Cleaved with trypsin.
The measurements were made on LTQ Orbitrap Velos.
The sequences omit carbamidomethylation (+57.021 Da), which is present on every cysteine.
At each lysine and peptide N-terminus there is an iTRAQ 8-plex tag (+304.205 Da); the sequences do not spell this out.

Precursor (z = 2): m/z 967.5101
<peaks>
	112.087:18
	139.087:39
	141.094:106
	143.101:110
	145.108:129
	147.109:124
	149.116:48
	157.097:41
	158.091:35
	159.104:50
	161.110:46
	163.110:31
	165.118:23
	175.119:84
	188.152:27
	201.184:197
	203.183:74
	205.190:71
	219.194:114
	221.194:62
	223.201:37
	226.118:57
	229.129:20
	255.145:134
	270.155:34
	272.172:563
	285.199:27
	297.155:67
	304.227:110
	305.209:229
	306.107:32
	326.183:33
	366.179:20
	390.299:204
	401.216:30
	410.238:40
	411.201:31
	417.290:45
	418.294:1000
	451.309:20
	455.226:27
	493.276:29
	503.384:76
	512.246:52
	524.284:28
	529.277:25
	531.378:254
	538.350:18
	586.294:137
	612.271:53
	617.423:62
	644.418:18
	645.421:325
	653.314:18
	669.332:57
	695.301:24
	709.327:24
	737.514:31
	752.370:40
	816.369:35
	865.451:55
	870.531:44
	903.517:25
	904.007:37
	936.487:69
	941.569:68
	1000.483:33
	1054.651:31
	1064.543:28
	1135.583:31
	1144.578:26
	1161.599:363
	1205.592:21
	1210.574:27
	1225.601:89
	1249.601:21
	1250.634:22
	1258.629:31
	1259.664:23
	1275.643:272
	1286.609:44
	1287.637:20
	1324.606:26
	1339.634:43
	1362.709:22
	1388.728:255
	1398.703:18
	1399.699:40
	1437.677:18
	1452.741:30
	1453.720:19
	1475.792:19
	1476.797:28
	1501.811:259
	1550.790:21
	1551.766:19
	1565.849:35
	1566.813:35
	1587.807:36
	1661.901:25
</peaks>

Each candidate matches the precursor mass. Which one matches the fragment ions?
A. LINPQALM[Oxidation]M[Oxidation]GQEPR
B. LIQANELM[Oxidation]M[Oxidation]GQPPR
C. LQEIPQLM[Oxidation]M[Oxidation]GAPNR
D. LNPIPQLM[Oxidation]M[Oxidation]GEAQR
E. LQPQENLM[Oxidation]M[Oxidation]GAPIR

A, namely LINPQALM[Oxidation]M[Oxidation]GQEPR. The b and y ion matches total 11 for A, 4 for B, 2 for C, 3 for D and 2 for E.

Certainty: firm
Ion assignments: y1 175.119 | y2 272.172 | y3 401.216 | y4 529.277 | y5 586.294 | b1 418.294 | b2 531.378 | b3 645.421 | b5 870.531 | b6 941.569 | b7 1054.651 | y1-NH3 158.091 | y2-NH3 255.145 | y4-NH3 512.246 | y6-CH4SO 669.332 | y7-CH4SO 816.369 | y9-CH4SO 1000.483 | y11-CH4SO 1225.601 | y12-CH4SO 1339.634 | b10-NH3 1388.728 | a1 390.299 | a2 503.384 | a3 617.423 | int. PQ 226.118 | int. PQA 297.155 | int. PQAL 410.238 | imm R-NH3 112.087 | whole tag 305.209